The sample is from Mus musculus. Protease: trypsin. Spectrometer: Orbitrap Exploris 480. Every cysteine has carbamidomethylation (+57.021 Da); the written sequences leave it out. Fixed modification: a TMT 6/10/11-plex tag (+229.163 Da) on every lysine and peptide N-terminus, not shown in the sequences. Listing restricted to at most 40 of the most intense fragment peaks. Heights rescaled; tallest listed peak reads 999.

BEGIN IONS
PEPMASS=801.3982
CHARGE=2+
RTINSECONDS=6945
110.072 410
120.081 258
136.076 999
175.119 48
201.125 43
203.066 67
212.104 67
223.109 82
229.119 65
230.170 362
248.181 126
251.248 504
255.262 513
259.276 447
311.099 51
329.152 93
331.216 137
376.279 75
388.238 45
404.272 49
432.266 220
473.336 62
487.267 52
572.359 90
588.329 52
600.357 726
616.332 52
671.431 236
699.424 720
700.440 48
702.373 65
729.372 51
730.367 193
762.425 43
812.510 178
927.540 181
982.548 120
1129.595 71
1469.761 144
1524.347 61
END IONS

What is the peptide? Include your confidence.
TTPAVLDSDGSYF
Confidence in the match: 99%

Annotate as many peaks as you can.
immonium Y 136.076
b_4 600.357
b_5 699.424
whole tag 230.170
immonium F 120.081
a_5 671.431
b_2 432.266
b_7 927.540
b_6 812.510
b_1 331.216
y_2 329.152
a_4 572.359
b_9 1129.595
int. DS 203.066
int. LD 229.119
a_2 404.272
int. LD-CO 201.125

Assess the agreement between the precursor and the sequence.
Error in ppm: -0.3 (calculated m/z 801.3985).

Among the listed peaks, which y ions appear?
y2.

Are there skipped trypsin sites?
No.